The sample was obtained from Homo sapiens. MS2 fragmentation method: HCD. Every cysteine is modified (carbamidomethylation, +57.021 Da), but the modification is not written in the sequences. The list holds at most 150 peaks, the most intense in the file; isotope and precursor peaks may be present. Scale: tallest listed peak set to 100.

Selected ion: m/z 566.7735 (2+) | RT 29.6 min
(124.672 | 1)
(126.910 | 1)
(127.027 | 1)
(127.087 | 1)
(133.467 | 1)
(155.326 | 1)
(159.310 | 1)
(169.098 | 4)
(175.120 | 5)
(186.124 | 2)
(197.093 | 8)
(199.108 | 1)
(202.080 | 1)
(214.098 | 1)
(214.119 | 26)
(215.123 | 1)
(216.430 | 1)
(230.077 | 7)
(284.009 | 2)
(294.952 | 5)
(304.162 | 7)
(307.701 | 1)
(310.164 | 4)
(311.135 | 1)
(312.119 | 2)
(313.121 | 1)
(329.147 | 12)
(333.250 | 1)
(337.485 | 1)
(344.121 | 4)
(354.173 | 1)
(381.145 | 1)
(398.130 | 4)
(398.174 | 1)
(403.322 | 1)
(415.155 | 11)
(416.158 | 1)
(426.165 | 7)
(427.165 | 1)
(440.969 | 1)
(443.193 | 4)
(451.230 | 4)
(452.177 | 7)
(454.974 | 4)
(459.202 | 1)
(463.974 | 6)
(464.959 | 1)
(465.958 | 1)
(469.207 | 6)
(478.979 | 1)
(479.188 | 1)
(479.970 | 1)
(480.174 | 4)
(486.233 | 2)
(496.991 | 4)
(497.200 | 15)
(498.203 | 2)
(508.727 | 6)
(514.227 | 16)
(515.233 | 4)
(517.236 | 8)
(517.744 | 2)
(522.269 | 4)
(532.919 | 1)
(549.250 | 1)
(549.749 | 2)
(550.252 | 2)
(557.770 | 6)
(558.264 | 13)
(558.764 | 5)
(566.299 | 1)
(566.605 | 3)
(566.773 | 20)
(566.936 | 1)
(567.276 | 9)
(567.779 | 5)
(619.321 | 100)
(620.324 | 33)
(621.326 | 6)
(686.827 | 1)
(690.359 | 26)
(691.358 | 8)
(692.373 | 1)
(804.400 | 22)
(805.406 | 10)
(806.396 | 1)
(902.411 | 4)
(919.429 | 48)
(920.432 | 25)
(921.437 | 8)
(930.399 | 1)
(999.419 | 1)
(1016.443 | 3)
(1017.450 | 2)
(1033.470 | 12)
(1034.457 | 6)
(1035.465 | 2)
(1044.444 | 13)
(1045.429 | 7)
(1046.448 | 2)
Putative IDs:
1. VNDNAPAFER | 0.99
Modifications: none
Chemical formula: C48H73N15O17
Theoretical neutral mass: 1131.5309 Da
Precursor error: +1.4 ppm
Matched intensity: 82%
Bonds covered: 9 of 9
Precursor neutral mass: 1131.532 Da
Interpreted peaks: [(175.12, "y1 +R"), (304.16, "y2 +E"), (451.23, "y3 +F"), (522.27, "y4 +A"), (619.32, "y5 +P"), (310.16, "y5^2+"), (690.36, "y6 +A"), (804.40, "y7 +N"), (919.43, "y8 +D"), (1033.47, "y9 +N"), (517.24, "y9^2+"), (214.12, "b2 +VN"), (329.15, "b3 +D"), (443.19, "b4 +N"), (514.23, "b5 +A"), (902.41, "y8-NH3"), (1016.44, "y9-NH3"), (508.73, "y9-NH3^2+"), (197.09, "b2-NH3"), (311.14, "b3-H2O"), (312.12, "b3-NH3"), (426.17, "b4-NH3"), (497.20, "b5-NH3"), (186.12, "a2"), (486.23, "a5"), (557.77, "prec-H2O^2+"), (558.26, "prec-NH3^2+"), (566.77, "prec^2+"), (169.10, "AP internal"), (230.08, "ND internal"), (344.12, "NDN internal"), (415.16, "NDNA internal"), (215.12, "b2 isotope"), (416.16, "NDNA internal isotope"), (427.17, "b4-NH3 isotope"), (498.20, "b5-NH3 isotope"), (515.23, "b5 isotope"), (558.76, "prec-NH3^2+ isotope"), (567.28, "prec^2+ isotope"), (567.78, "prec^2+ 2nd isotope"), (620.32, "y5 isotope"), (621.33, "y5 2nd isotope"), (691.36, "y6 isotope"), (805.41, "y7 isotope"), (920.43, "y8 isotope"), (921.44, "y8 2nd isotope"), (1017.45, "y9-NH3 isotope")]